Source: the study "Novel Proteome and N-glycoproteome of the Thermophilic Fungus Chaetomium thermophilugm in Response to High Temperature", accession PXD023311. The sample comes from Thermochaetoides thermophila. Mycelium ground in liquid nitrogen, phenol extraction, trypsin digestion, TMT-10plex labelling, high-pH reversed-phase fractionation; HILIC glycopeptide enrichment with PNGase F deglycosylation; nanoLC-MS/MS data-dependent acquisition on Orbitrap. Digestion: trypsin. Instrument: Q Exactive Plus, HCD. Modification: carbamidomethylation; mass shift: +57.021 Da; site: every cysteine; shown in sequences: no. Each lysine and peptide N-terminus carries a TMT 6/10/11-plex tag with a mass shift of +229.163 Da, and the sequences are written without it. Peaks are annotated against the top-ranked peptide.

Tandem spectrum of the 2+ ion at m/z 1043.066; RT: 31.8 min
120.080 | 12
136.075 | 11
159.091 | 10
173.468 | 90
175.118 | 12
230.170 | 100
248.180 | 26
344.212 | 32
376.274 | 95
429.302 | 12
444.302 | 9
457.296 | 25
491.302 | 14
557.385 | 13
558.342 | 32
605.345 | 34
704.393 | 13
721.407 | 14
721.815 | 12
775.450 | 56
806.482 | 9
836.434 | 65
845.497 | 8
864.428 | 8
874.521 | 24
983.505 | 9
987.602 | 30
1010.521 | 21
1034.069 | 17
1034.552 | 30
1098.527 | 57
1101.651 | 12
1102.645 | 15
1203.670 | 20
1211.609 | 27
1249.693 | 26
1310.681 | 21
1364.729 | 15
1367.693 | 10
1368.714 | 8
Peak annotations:
120.080  F immonium
136.075  Y immonium
230.170  tag ion
344.212  b1
376.274  y1
429.302  a2
457.296  b2
491.302  y2
558.342  b3
605.345  y3
721.407  b4
775.450  y5
836.434  b5
874.521  y6
983.505  b6
987.602  y7
1034.069  p-H2O(2+)
1034.552  p-NH3(2+)
1098.527  b7
1211.609  b8
1249.693  y9
1310.681  b9
1364.729  y10
1367.693  b10
Proposed peptide: NLTYDFDIVGINDK - 99%
Chemical formula: C89[13C]8H151N19[15N]2O29
Theoretical neutral mass: 2084.1196 Da
From protein: Cholesterol oxidase (CTHT_0027980, G0S7F7)
Residues: 841-854
Organism: Chaetomium thermophilum
Neutral mass: 2084.117 Da
Order not shown by the fragments: none